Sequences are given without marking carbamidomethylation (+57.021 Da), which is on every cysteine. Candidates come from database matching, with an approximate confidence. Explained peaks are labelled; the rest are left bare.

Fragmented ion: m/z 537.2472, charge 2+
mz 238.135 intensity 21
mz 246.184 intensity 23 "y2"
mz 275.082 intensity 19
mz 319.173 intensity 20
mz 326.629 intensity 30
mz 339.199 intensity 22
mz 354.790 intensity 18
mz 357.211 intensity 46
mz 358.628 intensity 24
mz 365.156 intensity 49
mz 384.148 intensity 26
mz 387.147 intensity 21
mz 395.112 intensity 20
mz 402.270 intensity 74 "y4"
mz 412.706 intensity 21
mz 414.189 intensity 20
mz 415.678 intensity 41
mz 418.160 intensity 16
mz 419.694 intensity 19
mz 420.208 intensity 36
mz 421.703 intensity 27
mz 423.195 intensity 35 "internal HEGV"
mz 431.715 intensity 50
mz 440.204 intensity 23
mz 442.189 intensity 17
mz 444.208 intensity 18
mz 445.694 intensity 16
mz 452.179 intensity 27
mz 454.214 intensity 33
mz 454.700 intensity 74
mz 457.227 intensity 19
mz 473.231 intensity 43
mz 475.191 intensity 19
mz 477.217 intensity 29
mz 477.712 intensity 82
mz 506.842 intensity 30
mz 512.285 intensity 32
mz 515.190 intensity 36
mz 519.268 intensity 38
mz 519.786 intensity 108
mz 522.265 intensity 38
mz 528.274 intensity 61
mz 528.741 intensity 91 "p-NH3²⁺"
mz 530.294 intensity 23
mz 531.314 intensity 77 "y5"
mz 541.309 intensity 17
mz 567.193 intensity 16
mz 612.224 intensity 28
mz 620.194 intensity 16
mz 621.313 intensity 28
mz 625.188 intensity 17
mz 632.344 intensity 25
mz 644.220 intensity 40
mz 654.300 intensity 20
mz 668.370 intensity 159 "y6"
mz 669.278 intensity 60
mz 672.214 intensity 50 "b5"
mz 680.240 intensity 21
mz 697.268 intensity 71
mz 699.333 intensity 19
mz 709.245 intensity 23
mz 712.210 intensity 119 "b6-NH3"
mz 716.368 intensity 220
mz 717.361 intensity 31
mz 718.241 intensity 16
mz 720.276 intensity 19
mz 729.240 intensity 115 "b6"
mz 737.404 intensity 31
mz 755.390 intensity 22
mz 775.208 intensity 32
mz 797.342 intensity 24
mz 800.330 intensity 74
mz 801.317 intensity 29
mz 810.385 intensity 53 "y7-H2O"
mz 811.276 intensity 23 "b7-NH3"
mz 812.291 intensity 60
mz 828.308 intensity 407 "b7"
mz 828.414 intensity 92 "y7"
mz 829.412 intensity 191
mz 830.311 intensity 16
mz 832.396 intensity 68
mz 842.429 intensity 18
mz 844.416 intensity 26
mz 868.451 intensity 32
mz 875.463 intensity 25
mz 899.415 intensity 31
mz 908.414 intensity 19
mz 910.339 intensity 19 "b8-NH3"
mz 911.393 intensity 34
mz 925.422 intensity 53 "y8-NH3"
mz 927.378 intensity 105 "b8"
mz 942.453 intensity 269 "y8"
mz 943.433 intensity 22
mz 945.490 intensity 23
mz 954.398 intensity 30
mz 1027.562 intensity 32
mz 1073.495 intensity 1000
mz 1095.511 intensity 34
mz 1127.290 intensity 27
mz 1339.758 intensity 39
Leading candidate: MNCHEGVVK
Confidence: very strong
Runners-up: nothing close
Modified residues: only the fixed ones; Formula: C43H72N14O14S2; Species: Homo sapiens

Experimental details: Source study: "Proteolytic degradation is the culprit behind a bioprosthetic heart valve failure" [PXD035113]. Species of origin: Homo sapiens. Protease: trypsin. Instrument: maXis.